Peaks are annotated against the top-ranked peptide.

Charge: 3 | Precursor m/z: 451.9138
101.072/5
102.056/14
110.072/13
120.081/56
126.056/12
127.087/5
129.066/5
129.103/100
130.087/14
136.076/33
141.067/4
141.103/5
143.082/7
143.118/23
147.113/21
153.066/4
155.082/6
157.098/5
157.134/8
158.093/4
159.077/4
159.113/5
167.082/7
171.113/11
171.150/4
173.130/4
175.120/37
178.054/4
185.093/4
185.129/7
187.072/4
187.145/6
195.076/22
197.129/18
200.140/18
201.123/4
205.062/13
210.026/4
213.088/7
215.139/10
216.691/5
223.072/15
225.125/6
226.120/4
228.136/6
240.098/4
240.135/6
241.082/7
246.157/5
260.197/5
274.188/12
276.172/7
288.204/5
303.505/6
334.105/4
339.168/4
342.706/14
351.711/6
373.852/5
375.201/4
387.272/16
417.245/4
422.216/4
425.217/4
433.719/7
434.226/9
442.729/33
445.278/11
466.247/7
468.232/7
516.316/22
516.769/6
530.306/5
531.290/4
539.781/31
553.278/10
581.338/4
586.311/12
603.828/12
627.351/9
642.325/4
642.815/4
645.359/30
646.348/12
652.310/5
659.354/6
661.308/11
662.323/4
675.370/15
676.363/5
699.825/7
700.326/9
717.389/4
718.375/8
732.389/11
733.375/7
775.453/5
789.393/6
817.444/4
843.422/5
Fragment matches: 147.113 y1, 260.197 y2, 445.278 y4, 351.711 y6^2, 817.444 y7, 466.247 y8^2, 539.781 y9^2, 603.828 y10^2, 276.172 b2, 652.310 b5, 129.103 y1-18, 130.087 y1-17, 342.706 y6-18^2, 101.072 immonium Q, 102.056 immonium E, 120.081 immonium F
Match: FKFNDEKGQLK
Confidence in the match: high, 99%
Lower-ranked matches: none found
Modified residues: none
Chemical formula: C62H96N16O18
Theoretical neutral mass: 1352.7089 Da
Protein match: ATP-dependent Clp protease ATP-binding subunit ClpX (clpX, A0ABT6TDD7)
Protein positions: 2-12
Measured neutral mass: 1352.720 Da

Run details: Organism: Cohnella sp. Digestion: trypsin. How were the spectra acquired? On Q Exactive HF, using HCD.